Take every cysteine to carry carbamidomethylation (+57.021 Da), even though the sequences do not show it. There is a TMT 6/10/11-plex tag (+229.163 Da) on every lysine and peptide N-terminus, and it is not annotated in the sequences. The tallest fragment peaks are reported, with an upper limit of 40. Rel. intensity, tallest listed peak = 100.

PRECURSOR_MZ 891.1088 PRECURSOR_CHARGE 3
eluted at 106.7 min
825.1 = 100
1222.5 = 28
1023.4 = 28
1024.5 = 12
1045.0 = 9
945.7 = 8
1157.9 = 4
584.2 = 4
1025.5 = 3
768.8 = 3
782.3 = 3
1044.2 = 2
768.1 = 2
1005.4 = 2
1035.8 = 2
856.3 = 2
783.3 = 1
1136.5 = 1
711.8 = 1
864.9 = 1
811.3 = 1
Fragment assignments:
584.2 → y(5)
768.8 → b(12)(2+)
782.3 → y(7)
783.3 → y(7) M+1
825.1 → b(13)(2+)
945.7 → b(16)(2+)
1023.4 → y(10)
1024.5 → y(10) M+1
1025.5 → b(7)
1045.0 → b(18)(2+)
1136.5 → y(11)
1157.9 → b(20)(2+)
1222.5 → b(21)(2+)
Possible identities:
- MLSHDPDPNGELLPGSPTPEEPI | 0.90
Modifications: only the fixed ones; Share of listed intensity explained: 94%; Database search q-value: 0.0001; Measured neutral mass: 2670.305 Da; Order not fixed by the main ion series: M1-D7, P8-L12, P14-S16, P17-T18, P19-E20, P22-I23

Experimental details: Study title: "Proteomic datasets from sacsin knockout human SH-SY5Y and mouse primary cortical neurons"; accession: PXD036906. Sample: Mus musculus. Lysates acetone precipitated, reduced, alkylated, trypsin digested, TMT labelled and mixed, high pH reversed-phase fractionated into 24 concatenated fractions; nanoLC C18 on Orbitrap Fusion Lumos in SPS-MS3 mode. Digestion enzyme: trypsin. Fragmentation used: CID. Fragment tolerance: 0.5 m/z.